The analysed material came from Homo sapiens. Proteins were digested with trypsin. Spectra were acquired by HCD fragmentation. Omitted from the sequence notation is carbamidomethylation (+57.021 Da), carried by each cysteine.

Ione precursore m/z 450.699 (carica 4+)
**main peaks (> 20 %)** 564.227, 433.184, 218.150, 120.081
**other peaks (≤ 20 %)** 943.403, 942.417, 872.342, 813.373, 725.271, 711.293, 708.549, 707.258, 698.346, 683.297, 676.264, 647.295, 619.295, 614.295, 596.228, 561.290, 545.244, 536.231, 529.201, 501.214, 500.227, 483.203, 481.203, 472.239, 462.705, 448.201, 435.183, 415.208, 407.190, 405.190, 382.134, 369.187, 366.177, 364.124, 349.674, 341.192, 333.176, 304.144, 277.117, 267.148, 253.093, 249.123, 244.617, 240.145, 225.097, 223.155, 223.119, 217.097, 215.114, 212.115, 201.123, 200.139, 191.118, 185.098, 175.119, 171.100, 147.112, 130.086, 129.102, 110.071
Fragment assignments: 147.112: y1 +K, 218.150: y2 +A, 333.176: y3 +D, 448.201: y4 +D, 561.290: y5 +I, 698.346: y6 +H, 349.674: y6²⁺, 813.373: y7 +D, 407.190: y7²⁺, 942.417: y8 +E, 545.244: y9²⁺ +F, 304.144: b2 +M[Oxidation]R, 433.184: b3 +E, 217.097: b3²⁺, 564.227: b4 +M, 711.293: b5 +F, 129.102: y1-H2O, 130.086: y1-NH3, 200.139: y2-H2O, 201.123: y2-NH3, 462.705: y8-H2O²⁺, 240.145: b2-CH4SO, 369.187: b3-CH4SO, 500.227: b4-CH4SO, 647.295: b5-CH4SO, 405.190: a3, 536.231: a4, 683.297: a5, 225.097: int. DH-CO, 249.123: int. FE-CO, 253.093: int. DH, 277.117: int. FE, 364.124: int. EDH-H2O, 366.177: int. DHI, 382.134: int. EDH, 481.203: int. DHID, 529.201: int. FEDH, 110.071: H immonium, 120.081: F immonium
Best hit: M[Oxidation]REMFFEDHIDDAK
P(correct): 0.98
Modifications: oxidation on M1 | Elemental formula: C77H114N20O26S2 | Theoretical neutral mass: 1798.7655 Da | Intensity explained: 82% | Organism: Homo sapiens